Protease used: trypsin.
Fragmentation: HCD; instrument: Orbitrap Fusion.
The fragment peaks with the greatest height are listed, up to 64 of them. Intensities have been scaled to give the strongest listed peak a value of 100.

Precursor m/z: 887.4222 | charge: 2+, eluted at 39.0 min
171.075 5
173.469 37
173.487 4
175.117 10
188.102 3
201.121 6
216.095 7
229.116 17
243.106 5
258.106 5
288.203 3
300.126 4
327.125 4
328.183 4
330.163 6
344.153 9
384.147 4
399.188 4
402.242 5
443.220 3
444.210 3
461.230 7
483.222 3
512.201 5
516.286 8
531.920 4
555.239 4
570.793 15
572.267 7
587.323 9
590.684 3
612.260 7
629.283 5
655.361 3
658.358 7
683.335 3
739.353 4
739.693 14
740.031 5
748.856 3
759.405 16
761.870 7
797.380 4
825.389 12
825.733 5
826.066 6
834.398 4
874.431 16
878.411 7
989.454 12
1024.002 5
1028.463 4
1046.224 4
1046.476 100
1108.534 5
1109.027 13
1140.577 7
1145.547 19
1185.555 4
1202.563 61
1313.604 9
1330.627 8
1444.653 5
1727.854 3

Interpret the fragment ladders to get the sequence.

Neutral mass 1772.830 Da (precursor m/z 887.4222, 2+).

Series: y; read from: C-terminus; start: water plus a proton (19.018):
y1 175.117: +156.099 = R
y2 288.203: +113.086 = L/I
y3 402.242: +114.039 = N
y4 516.286: +114.044 = N
y5 587.323: +71.037 = A
y6 658.358: +71.035 = A
y7 759.405: +101.047 = T
y8 874.431: +115.026 = D
y9 989.454: +115.023 = D
y10 1046.476: +57.022 = G
y11 1145.547: +99.071 = V
y12 1202.563: +57.016 = G
y13 1330.627: +128.064 = Q
y14 1444.653: +114.026 = N
From the final y ion to the whole peptide (MH+): 329.18 = residues not identified by this step

b ladder, starting at 1.007 for a proton, read from the N-terminus:
b2 229.116: +228.109 = possibly D + L/I, or E + V, or M + P (order not shown)
b3 330.163: +101.047 = T
b4 444.210: +114.047 = N
b5 572.267: +128.057 = Q
b6 629.283: +57.016 = G

What the steps support is <228.109>TNQGVGDDTAANNLR; they leave the rest open. Each L may be isoleucine.

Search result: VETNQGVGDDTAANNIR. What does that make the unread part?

228.109 = VE (calculated 228.111)
The peptide's calculated mass is 1772.829 Da.

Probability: 99%
Interpreted peaks:
y_1: 175.117
internal TN-28: 188.102
a_2: 201.121
internal TN: 216.095
b_2: 229.116
internal NQ: 243.106
y_2: 288.203
internal NQG: 300.126
b_3: 330.163
internal TNQ: 344.153
y_3: 402.242
b_4: 444.210
y_4: 516.286
b_5-17: 555.239
b_5: 572.267
y_5: 587.323
b_6-17: 612.260
b_6: 629.283
y_6: 658.358
y_7: 759.405
y_8: 874.431
precursor-18^2: 878.411
y_9: 989.454
y_10-18: 1028.463
y_10: 1046.476
y_11: 1145.547
y_12-17: 1185.555
y_12: 1202.563
y_13-17: 1313.604
y_13: 1330.627
y_14: 1444.653